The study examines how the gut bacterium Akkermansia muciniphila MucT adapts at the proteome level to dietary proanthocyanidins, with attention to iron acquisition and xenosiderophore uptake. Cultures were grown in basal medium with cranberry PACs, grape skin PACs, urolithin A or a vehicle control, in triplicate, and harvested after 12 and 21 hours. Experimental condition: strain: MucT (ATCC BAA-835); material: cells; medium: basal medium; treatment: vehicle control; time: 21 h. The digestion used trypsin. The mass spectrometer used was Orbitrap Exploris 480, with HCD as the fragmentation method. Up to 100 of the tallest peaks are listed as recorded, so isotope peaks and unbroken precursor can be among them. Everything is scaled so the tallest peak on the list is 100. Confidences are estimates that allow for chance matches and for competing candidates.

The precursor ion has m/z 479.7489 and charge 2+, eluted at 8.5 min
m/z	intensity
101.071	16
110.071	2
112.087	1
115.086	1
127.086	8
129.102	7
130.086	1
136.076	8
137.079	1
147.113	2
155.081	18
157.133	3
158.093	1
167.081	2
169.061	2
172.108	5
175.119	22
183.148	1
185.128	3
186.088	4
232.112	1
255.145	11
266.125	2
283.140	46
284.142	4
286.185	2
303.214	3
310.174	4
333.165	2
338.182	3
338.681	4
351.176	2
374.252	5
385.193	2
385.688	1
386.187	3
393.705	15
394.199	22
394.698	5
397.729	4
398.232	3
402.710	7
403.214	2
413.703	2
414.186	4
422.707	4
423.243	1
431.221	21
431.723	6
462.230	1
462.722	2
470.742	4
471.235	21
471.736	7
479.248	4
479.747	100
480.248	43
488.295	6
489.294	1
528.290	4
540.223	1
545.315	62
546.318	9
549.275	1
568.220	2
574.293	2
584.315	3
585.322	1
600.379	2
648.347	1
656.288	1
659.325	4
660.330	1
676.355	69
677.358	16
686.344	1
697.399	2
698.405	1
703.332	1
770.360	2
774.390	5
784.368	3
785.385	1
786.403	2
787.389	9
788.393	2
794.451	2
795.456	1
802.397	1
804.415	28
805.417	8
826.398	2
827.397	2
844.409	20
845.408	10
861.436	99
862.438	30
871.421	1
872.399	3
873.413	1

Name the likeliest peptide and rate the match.
PGQMGNAKR (confident, 99%)

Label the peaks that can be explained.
[(175.12, "y1"), (303.21, "y2"), (374.25, "y3"), (488.30, "y4"), (545.32, "y5"), (676.36, "y6"), (338.68, "y6++"), (804.42, "y7"), (402.71, "y7++"), (861.44, "y8"), (431.22, "y8++"), (155.08, "b2"), (283.14, "b3"), (656.29, "b7"), (158.09, "y1-NH3"), (286.19, "y2-NH3"), (528.29, "y5-NH3"), (659.33, "y6-NH3"), (787.39, "y7-NH3"), (394.20, "y7-NH3++"), (844.41, "y8-NH3"), (422.71, "y8-NH3++"), (568.22, "b6-NH3"), (127.09, "a2"), (255.15, "a3"), (470.74, "precursor-H2O++"), (471.24, "precursor-NH3++"), (479.75, "precursor++"), (186.09, "internal GQ"), (101.07, "imm. Q"), (112.09, "imm. R-NH3"), (284.14, "b3 M+1"), (394.70, "y7-NH3++ M+1"), (403.21, "y7++ M+1"), (431.72, "y8++ M+1"), (471.74, "precursor-NH3++ M+1"), (480.25, "precursor++ M+1"), (489.29, "y4 M+1"), (546.32, "y5 M+1"), (660.33, "y6-NH3 M+1"), (677.36, "y6 M+1"), (788.39, "y7-NH3 M+1"), (805.42, "y7 M+1"), (845.41, "y8-NH3 M+1"), (862.44, "y8 M+1")]

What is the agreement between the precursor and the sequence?
Calculation gives m/z 479.7480, hence an error of +1.9 ppm.

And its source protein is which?
Large ribosomal subunit protein uL3 (rplC, B2UMU0), residues 164 to 172.

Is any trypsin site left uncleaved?
1, after K8.